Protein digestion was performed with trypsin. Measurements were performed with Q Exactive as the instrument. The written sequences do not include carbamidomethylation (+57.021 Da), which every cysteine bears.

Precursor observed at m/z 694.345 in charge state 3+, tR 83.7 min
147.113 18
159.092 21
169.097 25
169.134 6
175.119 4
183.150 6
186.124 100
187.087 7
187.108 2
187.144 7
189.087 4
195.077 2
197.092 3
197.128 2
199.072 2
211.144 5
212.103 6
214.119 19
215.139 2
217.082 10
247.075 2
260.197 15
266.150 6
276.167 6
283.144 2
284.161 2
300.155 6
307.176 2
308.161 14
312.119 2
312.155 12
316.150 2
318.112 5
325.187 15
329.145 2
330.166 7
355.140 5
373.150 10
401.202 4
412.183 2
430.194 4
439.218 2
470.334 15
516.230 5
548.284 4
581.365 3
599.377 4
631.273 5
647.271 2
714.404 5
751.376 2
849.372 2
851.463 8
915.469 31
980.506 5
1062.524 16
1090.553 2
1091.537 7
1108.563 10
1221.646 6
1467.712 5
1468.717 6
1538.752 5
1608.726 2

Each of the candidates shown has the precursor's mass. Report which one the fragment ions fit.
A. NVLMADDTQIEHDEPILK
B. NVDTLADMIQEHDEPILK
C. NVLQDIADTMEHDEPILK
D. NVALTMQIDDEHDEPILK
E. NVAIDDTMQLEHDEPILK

B
Ion types: b and y; matched: 10 for A, 15 for B, 9 for C, 9 for D and 10 for E.

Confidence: 99%
Peaks accounted for: 186.124 a2 | 214.119 b2 | 147.113 y1 | 260.197 y2 | 470.334 y4 | 312.155 int DTL-H2O | 217.082 int DT | 1108.563 y9 | 851.463 y7 | 1091.537 y9-NH3 | 330.166 int DTL | 187.144 y3²⁺ | 1468.717 y12 iso1 | 1221.646 y10 | 300.155 int LAD | 183.150 int PI-CO | 980.506 y8 | 318.112 int ADM | 211.144 int PI | 714.404 y6 | 1467.712 y12 | 1538.752 y13 | 430.194 b4 | 401.202 int DTLA | 189.087 int DT-CO | 599.377 y5 | 197.092 b2-NH3 | 581.365 y5-H2O | 215.139 int TL | 329.145 b3 | 412.183 b4-H2O | 199.072 int DT-H2O | 247.075 int DM | 197.128 int TL-H2O | 1090.553 y9-H2O | 316.150 int VDT | 312.119 b3-NH3